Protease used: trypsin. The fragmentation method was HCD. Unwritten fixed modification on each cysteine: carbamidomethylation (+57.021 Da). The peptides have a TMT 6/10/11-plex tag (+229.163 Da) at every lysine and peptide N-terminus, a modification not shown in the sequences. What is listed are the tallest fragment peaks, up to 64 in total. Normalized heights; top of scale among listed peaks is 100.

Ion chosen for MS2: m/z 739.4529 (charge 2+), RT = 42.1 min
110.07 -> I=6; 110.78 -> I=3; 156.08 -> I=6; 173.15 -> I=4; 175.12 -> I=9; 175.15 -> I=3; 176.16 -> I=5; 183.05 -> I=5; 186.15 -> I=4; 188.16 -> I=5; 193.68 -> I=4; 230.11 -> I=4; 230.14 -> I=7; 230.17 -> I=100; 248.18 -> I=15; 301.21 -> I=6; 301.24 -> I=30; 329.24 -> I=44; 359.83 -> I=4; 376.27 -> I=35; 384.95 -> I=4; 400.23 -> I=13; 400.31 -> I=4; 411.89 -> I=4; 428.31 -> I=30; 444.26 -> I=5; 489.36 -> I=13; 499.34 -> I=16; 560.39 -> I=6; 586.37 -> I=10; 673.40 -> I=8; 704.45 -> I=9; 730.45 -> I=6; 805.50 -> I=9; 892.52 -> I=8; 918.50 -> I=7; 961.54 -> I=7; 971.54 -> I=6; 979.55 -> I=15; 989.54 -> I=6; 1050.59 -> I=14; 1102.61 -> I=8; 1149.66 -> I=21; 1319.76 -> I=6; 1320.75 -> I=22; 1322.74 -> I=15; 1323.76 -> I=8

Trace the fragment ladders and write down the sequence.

Since the precursor at m/z 739.4529 has charge 2+, its neutral mass is 1476.891 Da.

Beginning at water plus a proton (19.018), read the y ions from the C-terminus:
y1 376.27: +357.25 = K(+229.16)
y2 489.36: +113.09 = L/I
y3 560.39: +71.03 = A
y5 704.45: +144.06 = possibly G + S (order not shown)
y6 805.50: +101.05 = T
y7 892.52: +87.02 = S
y8 979.55: +87.03 = S
y9 1050.59: +71.04 = A
y10 1149.66: +99.07 = V
MH+ minus the last y ion: 328.24 = V with the terminal +229.16

b ions, from the N-terminus, starting at a proton (1.007):
b1 329.24: +328.23 = V with the terminal +229.16
b2 428.31: +99.07 = V
b3 499.34: +71.03 = A
b4 586.37: +87.03 = S
b5 673.40: +87.03 = S
b(n) 918.50: +245.10 = possibly M + N (order not shown)
b(n) 989.54: +71.04 = A
b(n) 1102.61: +113.07 = L/I
Mass difference, last b ion to MH+ minus H2O: 357.28 = K(+229.16)

The steps fix VVASST<144.06>ALK, where a mass stands for residues that they leave open. Any L could be I.

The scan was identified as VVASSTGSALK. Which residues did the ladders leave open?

GS weighs 144.053, for the gap of 144.06.
The peptide's calculated mass is 1476.892 Da.

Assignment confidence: 0.99
Interpreted peaks: 230.17 (tag ion), 329.24 (b1), 376.27 (y1), 301.24 (a1), 428.31 (b2), 1149.66 (y10), 499.34 (b3), 979.55 (y8), 1050.59 (y9), 489.36 (y2), 586.37 (b4), 704.45 (y5), 805.50 (y6), 892.52 (y7), 673.40 (b5), 1102.61 (b10), 918.50 (b8), 961.54 (y8-H2O), 989.54 (b9), 560.39 (y3), 730.45 (parent-H2O++), 971.54 (b9-H2O), 400.31 (a2)